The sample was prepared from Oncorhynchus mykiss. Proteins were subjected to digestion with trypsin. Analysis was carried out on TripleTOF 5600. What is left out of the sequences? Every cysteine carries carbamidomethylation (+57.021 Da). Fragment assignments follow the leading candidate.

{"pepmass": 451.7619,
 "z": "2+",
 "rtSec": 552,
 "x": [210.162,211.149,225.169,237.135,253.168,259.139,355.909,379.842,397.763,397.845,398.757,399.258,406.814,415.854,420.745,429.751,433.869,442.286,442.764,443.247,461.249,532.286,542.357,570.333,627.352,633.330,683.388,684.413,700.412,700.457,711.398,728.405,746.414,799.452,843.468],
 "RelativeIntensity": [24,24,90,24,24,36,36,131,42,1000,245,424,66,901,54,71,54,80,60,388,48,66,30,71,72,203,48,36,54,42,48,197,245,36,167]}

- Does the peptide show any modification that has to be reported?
  Negative.

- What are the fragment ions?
  253.168 -> b(2)-NH3, 259.139 -> y(2)-NH3, 442.286 -> b(4), 442.764 -> precursor-H2O(2+), 443.247 -> precursor-NH3(2+), 461.249 -> y(4), 532.286 -> y(5), 570.333 -> b(5), 627.352 -> b(6), 633.330 -> y(6), 700.412 -> a(7), 728.405 -> b(7), 746.414 -> y(7)

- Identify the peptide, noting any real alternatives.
  RLTAQGTR
ID confidence: confident

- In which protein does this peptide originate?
  Small ribosomal subunit protein eS19 (rps19, A0A8C7LX80), residues 128 to 135 (other genes whose proteins hold it: 1).